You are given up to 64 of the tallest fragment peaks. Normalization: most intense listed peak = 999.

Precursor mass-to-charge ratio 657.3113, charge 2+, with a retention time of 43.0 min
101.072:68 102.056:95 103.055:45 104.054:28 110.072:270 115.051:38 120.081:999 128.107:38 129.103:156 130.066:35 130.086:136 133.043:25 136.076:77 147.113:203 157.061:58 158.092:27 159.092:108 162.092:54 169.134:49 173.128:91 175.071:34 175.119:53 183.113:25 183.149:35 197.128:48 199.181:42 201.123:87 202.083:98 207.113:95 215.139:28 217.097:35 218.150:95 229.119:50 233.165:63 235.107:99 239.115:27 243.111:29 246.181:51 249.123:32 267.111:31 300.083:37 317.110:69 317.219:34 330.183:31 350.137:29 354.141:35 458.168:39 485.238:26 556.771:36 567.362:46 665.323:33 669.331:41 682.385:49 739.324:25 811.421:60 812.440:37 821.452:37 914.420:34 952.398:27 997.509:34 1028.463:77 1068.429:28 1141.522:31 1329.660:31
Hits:
1. SNDWEDHLAVK [confident, 99%]
Mods: none | Molecular formula: C57H84N16O20 | Precursor error: +2.5 ppm | Backbone bonds with an ion: 8 of 10 | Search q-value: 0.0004 | Observed mass: 1312.608 Da | Peptide ends: one end was not made by the enzyme | Residues the ladder does not order: S1-N2, H7-L8
Fragment annotation:
101.072 68 ?
102.056 95 Imm-E
103.055 45 ?
104.054 28 ?
110.072 270 Imm-H
115.051 38 ?
120.081 999 ?
128.107 38 ?
129.103 156 y1-H2O
130.066 35 ?
130.086 136 y1-NH3
133.043 25 ?
136.076 77 ?
147.113 203 y1
157.061 58 ?
158.092 27 ?
159.092 108 Imm-W
162.092 54 ?
169.134 49 ?
173.128 91 ?
175.071 34 ?
175.119 53 ?
183.113 25 ?
183.149 35 ?
197.128 48 ?
199.181 42 ?
201.123 87 ?
202.083 98 b2
207.113 95 ?
215.139 28 ?
217.097 35 ?
218.150 95 ?
229.119 50 ?
233.165 63 ?
235.107 99 ?
239.115 27 ?
243.111 29 ?
246.181 51 y2
249.123 32 ?
267.111 31 ?
300.083 37 b3-NH3
317.110 69 b3
317.219 34 y3
330.183 31 ?
350.137 29 ?
354.141 35 ?
458.168 39 ?
485.238 26 ?
556.771 36 y9²⁺
567.362 46 y5
665.323 33 ?
669.331 41 ?
682.385 49 y6
739.324 25 ?
811.421 60 y7
812.440 37 ?
821.452 37 ?
914.420 34 ?
952.398 27 ?
997.509 34 y8
1028.463 77 ?
1068.429 28 b9
1141.522 31 ?
1329.660 31 ?

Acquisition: Digest: trypsin. Fragmentation by HCD.